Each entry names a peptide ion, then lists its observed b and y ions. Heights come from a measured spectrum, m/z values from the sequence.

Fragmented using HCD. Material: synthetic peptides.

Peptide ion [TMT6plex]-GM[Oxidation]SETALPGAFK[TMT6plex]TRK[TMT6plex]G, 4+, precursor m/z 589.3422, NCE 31
434.227 | 13 = b2
473.966 | 461 = y9+++
511.661 | 90 = y10+++
521.259 | 13 = b3
535.340 | 26 = y11+++
569.022 | 38 = y12+++
612.037 | 26 = y13+++
633.408 | 26 = y7++
650.302 | 38 = b4
661.919 | 77 = y8++
710.445 | 999 = y9++
751.349 | 51 = b5
766.987 | 51 = y10++
802.506 | 26 = y11++
822.386 | 192 = b6
853.030 | 26 = y12++
935.471 | 51 = b7

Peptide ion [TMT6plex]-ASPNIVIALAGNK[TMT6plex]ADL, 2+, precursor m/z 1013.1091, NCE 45
301.207 | 999 = b1
388.239 | 819 = b2
485.292 | 20 = b3
599.335 | 709 = b4
675.424 | 60 = y4
712.419 | 440 = b5
789.467 | 20 = y5
811.488 | 310 = b6
846.488 | 80 = y6
917.525 | 70 = y7
924.572 | 120 = b7
995.609 | 80 = b8
1030.609 | 20 = y8
1101.646 | 40 = y9
1108.693 | 20 = b9
1214.731 | 20 = y10

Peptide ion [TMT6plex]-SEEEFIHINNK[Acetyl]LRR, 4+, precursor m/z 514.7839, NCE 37
175.119 | 150 = y1
317.202 | 40 = b1
364.730 | 20 = y5++
364.884 | 460 = y8+++
402.579 | 40 = y9+++
421.751 | 200 = y6++
446.245 | 160 = b2
451.602 | 30 = y10+++
478.293 | 579 = y7++
546.823 | 999 = y8++
551.274 | 40 = b7++
575.287 | 280 = b3
603.365 | 240 = y9++
676.899 | 100 = y10++
704.330 | 480 = b4
741.420 | 30 = y11++
805.942 | 20 = y12++
842.495 | 10 = y6
851.398 | 240 = b5
964.482 | 70 = b6

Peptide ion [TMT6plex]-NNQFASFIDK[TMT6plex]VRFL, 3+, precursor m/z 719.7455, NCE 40
132.102 | 60 = y1
279.170 | 90 = y2
344.213 | 430 = b1
435.271 | 150 = y3
446.303 | 809 = y5++
458.256 | 410 = b2
503.816 | 100 = y6++
534.340 | 100 = y4
586.315 | 999 = b3
712.927 | 120 = y10++
733.383 | 470 = b4
804.420 | 330 = b5
812.448 | 120 = b10++
861.983 | 160 = b11++
891.598 | 190 = y5
1006.625 | 270 = y6
1038.521 | 140 = b7
1119.709 | 200 = y7
1266.632 | 280 = b9
1353.809 | 160 = y9
1424.846 | 190 = y10

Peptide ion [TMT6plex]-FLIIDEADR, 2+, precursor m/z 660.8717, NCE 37
175.119 | 999 = y1
290.146 | 40 = y2
361.183 | 290 = y3
377.239 | 500 = b1
490.226 | 829 = y4
490.323 | 559 = b2
603.407 | 599 = b3
605.253 | 90 = y5
716.491 | 200 = b4
718.337 | 160 = y6
944.505 | 270 = y8
960.560 | 180 = b6
1031.597 | 50 = b7
1146.624 | 210 = b8

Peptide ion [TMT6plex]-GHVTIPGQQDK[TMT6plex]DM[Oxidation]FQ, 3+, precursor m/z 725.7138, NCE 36
147.076 | 230 = y1
212.629 | 60 = b2++
262.163 | 130 = b3++
287.192 | 50 = b1
294.145 | 190 = y2
312.687 | 529 = b4++
369.229 | 80 = b5++
424.251 | 589 = b2
441.180 | 20 = y3
446.266 | 20 = b7++
510.295 | 20 = b8++
523.319 | 410 = b3
624.367 | 999 = b4
719.845 | 180 = y10++
737.451 | 599 = b5
810.467 | 50 = b11++
867.981 | 110 = b12++
891.525 | 40 = b7
913.465 | 70 = y5
941.498 | 30 = b13++
1019.584 | 20 = b8
1028.492 | 60 = y6
1156.551 | 50 = y7
1262.669 | 20 = b10
1341.631 | 30 = y9
1438.683 | 70 = y10

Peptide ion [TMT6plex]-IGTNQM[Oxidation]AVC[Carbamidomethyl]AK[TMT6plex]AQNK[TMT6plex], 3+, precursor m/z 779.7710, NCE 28
343.254 | 999 = b1
376.276 | 500 = y1
490.319 | 500 = y2
639.374 | 999 = y7++
689.414 | 999 = y4
724.426 | 500 = y9++

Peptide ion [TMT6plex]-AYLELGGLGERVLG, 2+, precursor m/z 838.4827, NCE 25
301.207 | 270 = b1
444.293 | 120 = y4
464.271 | 250 = b2
577.355 | 150 = b3
630.357 | 110 = y6
694.890 | 360 = b11++
706.397 | 320 = b4
744.425 | 410 = b12++
800.967 | 999 = b13++
819.481 | 270 = b5
857.484 | 220 = y9
970.568 | 200 = y10
1046.608 | 110 = b8
1212.695 | 140 = y12
1232.672 | 100 = b10
1375.758 | 190 = y13